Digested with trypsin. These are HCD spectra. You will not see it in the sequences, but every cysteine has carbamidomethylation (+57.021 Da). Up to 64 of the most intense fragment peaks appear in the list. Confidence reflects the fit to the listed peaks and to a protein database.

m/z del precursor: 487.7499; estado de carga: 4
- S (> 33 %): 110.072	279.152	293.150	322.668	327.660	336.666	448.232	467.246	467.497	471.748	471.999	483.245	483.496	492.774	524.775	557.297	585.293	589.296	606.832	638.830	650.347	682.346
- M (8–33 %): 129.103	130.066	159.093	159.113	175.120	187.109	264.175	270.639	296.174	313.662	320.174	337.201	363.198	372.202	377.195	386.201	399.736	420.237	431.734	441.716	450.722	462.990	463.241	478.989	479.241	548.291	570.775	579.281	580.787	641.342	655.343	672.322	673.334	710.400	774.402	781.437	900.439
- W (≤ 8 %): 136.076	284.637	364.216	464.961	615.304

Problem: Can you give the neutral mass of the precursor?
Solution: 1946.970 Da, calculated as (m/z − 1.00728) × 4.

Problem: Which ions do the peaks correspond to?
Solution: 175.120 = y1, 296.174 = y4^2, 431.734 = y7^2, 524.775 = y8^2, 589.296 = y9^2, 638.830 = y10^2, 682.346 = y11^2, 320.174 = b2, 448.232 = b3, 585.293 = b4, 293.150 = b4^2, 672.322 = b5, 336.666 = b5^2, 386.201 = b6^2, 900.439 = b7, 450.722 = b7^2, 579.281 = b9^2, 264.175 = y4-CH4SO^2, 774.402 = y6-NH3, 399.736 = y7-CH4SO^2, 492.774 = y8-CH4SO^2, 580.787 = y9-NH3^2, 606.832 = y10-CH4SO^2, 650.347 = y11-CH4SO^2, 673.334 = y11-H2O^2, 284.637 = b4-NH3^2, 327.660 = b5-H2O^2, 377.195 = b6-H2O^2, 441.716 = b7-H2O^2, 420.237 = a3, 557.297 = a4, 471.748 = p-CH4SO^4, 483.245 = p-H2O^4, 483.496 = p-NH3^4, 159.113 = internal SV-CO, 187.109 = internal SV, 110.072 = imm. H, 136.076 = imm. Y, 159.093 = imm. W, 471.999 = p-CH4SO^4 isotope

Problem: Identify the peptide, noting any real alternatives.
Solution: RYQHSVEWAAELM[Oxidation]RR
Estimated probability: 99%

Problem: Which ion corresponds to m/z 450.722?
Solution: m/z 450.722 is b7^2: the first 7 residues (RYQHSVE), charge 2+.